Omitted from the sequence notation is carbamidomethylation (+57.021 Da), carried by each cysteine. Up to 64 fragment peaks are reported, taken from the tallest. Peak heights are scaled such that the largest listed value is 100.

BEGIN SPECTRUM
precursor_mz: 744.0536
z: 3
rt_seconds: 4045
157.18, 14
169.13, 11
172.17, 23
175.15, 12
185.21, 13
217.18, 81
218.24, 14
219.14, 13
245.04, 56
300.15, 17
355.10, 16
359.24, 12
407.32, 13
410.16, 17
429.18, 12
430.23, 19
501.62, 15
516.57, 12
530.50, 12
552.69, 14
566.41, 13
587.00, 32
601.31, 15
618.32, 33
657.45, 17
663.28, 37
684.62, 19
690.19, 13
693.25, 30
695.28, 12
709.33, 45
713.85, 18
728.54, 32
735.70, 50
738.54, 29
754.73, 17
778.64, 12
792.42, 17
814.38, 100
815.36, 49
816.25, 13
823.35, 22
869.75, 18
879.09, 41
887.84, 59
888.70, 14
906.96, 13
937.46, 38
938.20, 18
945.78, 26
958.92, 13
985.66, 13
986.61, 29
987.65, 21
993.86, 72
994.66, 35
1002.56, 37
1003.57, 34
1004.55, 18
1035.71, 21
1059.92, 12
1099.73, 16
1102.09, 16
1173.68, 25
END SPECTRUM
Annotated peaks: 157.18: y1-H2O; 175.15: y1; 217.18: a2; 245.04: b2; 359.24: y5^2; 566.41: b10^2; 601.31: y4-NH3; 618.32: y4; 709.33: b13^2; 754.73: y13^2; 814.38: y6; 815.36: y6 13C; 823.35: y14^2; 887.84: y15^2; 937.46: b8 or y16^2; 986.61: y8; 987.65: y8 13C; 993.86: y17^2; 1099.73: y9
Likeliest peptide: MILVEHTLGHLGDPVWQER
Probability correct: 0.99
Monoisotopic mass: 2229.1365 Da
Error: +1.1 ppm
Matched intensity: 44%
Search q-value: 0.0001
Taxon: Methylorubrum extorquens

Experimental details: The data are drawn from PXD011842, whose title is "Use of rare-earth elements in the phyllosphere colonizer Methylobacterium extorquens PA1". Organism(s): Methylorubrum extorquens PA1. Experimental condition: strain: PA1; material: bacterial cells; setting: in planta (Arabidopsis thaliana phyllosphere). The protease used was trypsin. Acquisition: HCD on Orbitrap Fusion. Fragment tolerance: 0.5 m/z.